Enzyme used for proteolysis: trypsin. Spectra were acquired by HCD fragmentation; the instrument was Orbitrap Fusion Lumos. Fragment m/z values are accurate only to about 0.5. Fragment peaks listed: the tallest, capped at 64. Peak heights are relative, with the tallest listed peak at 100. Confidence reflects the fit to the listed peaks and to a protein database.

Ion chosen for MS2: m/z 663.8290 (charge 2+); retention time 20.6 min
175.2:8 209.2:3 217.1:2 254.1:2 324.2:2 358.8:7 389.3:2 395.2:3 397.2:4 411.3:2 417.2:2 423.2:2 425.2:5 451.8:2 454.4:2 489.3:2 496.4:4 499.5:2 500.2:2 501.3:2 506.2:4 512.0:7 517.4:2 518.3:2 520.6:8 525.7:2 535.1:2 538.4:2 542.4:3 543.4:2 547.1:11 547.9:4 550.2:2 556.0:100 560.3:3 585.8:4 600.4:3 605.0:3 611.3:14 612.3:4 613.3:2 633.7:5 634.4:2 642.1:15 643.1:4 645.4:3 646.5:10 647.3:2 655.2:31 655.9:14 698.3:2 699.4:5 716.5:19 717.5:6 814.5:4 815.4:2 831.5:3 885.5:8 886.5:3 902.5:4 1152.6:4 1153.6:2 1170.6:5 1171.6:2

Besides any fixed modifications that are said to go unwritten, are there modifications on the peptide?
No, none.

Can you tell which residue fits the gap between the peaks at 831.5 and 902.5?
gap=71.0; residue=alanine (A); residue mass=71.0

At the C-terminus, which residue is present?
That is arginine (R).

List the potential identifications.
TDAHADSAINRR 0.99

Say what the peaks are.
y1 175.2, y6²⁺ 358.8, a4 397.2, b4 425.2, y8²⁺ 451.8, b5 496.4, y10²⁺ 556.0, b6 611.3, b6 isotope 612.3, prec-H2O²⁺ 655.2, b7 698.3, y6-NH3 699.4, y6 716.5, y6 isotope 717.5, y7-NH3 814.5, y7-NH3 isotope 815.4, y7 831.5, y8-NH3 885.5, y8-NH3 isotope 886.5, y8 902.5, b11 1152.6, b11 isotope 1153.6

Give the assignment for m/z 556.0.
m/z 556.0 is due to y10²⁺, that is, the last 10 residues (AHADSAINRR), charge 2+.

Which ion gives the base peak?
The peak at m/z 556.0 is y10²⁺: the last 10 residues (AHADSAINRR), charge 2+.